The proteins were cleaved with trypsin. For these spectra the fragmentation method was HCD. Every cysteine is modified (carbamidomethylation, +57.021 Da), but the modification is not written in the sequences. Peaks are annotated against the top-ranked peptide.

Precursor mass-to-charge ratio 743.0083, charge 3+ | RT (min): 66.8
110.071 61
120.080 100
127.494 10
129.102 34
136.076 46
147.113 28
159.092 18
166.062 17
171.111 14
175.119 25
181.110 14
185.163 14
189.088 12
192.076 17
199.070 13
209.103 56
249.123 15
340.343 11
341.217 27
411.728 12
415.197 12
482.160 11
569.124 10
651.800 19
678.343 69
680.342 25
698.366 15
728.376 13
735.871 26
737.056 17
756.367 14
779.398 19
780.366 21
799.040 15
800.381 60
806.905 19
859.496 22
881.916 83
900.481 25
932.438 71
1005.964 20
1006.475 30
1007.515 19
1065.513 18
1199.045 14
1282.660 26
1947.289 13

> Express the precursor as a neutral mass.
Computed: 2226.003 Da. Method: (m/z − 1.00728) × 3.

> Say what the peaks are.
imm. F 120.08; y14++ 881.92; y15++ 932.44; y11++ 678.34; y13++ 800.38; imm. Y 136.08; y12++ 735.87; y1 175.12; y6 680.34; y16++ 1005.96; y7 779.40; imm. W 159.09; internal FT 249.12; internal AV 171.11; b2-H2O 199.07; a2 189.09

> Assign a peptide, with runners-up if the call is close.
ESFTYEDYRWAVSSVMTR (confidence 0.99)

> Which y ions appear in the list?
y1, y6, y7, y11, y12, y13, y14, y15 and y16.

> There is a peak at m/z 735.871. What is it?
Identity of m/z 735.871: y12++ - the last 12 residues (DYRWAVSSVMTR), charge 2+.